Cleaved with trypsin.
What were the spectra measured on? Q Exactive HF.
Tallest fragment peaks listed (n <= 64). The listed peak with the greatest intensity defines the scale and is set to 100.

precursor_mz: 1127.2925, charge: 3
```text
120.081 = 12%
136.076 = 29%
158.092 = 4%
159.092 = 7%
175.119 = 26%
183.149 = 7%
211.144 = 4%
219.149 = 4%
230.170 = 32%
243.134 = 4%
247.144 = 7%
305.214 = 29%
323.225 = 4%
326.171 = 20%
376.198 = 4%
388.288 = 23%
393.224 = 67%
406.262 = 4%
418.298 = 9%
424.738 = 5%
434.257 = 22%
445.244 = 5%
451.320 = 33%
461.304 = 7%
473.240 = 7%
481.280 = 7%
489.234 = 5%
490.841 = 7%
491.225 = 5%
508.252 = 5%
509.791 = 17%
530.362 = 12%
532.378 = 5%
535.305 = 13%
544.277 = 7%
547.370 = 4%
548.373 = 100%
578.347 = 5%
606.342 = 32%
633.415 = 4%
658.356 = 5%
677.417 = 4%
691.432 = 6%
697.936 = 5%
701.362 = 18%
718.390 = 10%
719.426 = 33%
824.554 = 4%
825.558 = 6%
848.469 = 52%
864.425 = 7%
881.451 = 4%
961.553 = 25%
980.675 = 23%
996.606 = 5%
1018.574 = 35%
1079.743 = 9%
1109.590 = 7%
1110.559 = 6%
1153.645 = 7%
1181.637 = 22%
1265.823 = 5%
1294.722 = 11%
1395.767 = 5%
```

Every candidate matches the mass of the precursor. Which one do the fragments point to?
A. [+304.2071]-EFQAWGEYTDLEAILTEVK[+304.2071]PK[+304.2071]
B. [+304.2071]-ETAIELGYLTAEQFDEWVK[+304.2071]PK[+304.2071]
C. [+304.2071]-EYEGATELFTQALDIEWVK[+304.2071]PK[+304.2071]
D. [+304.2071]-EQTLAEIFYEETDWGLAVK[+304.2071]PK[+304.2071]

Option B: [+304.2071]-ETAIELGYLTAEQFDEWVK[+304.2071]PK[+304.2071].

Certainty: 99%
Peak assignments: 548.37 (y2+), 848.47 (b5+), 1018.57 (b7+), 719.43 (b4+), 451.32 (y1+), 606.34 (b3+), 136.08 (immonium Y), 305.21 (intact tag), 961.55 (b6+), 980.68 (y3+), 1181.64 (b8+), 434.26 (b1+), 535.31 (b2+), 530.36 (y2-H2O+), 120.08 (immonium F), 1294.72 (b9+), 1079.74 (y4+), 159.09 (immonium W), 1153.65 (a8+), 490.84 (y3++), 691.43 (a4+), 1265.82 (y5+), 532.38 (internal VK[+304.2071]), 697.94 (y6++), 578.35 (a3+), 1395.77 (b10+), 633.42 (y5++), 243.13 (internal IE), 406.26 (a1+)